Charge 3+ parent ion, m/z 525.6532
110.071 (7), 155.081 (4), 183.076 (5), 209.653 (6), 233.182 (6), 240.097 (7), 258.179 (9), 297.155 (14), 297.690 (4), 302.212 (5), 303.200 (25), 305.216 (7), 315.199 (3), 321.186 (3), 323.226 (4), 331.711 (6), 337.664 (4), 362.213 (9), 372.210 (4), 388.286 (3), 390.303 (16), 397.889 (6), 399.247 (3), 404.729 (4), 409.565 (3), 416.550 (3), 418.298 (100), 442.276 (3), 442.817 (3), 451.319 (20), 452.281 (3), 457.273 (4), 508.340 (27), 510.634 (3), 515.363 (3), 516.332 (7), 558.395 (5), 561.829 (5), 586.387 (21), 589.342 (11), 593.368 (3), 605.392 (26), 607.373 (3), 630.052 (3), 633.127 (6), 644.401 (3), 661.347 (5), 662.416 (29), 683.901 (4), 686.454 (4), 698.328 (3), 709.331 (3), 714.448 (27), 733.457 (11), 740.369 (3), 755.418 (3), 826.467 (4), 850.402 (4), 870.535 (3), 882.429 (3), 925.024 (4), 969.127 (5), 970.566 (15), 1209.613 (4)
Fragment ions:
155.081: internal GP
297.155: internal PAQ
303.200: y3++
305.216: intact tag
331.711: y4++
390.303: a1+
418.298: b1+
451.319: y1+
508.340: y2+
558.395: a3+
586.387: b3+
605.392: y3+
644.401: y4-H2O+
662.416: y4+
686.454: a4+
714.448: b4+
733.457: y5+
970.566: b7+
Interpretation: [TMTpro]-IPAQQAGPGK[TMTpro] (prob. 99%)
Mods: a TMTpro tag on the N-terminus and a TMTpro tag on K10
Molecular formula: C58[13C]14H121N15[15N]4O19
Monoisotopic mass: 1573.9437 Da
Error: -3.8 ppm
Bond coverage: 8 of 9
From protein: Protein piccolo (PCLO, Q9Y6V0)
Position in protein: 449-458
Measured neutral mass: 1573.938 Da

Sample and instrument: Source organism: Homo sapiens. The sample: run type: fraction series; material: spinal cord tissue; extract: high-pH reversed-phase peptide fraction; fraction: 06. Digestion of the proteins employed trypsin. How were the spectra acquired? On Orbitrap Astral, using HCD.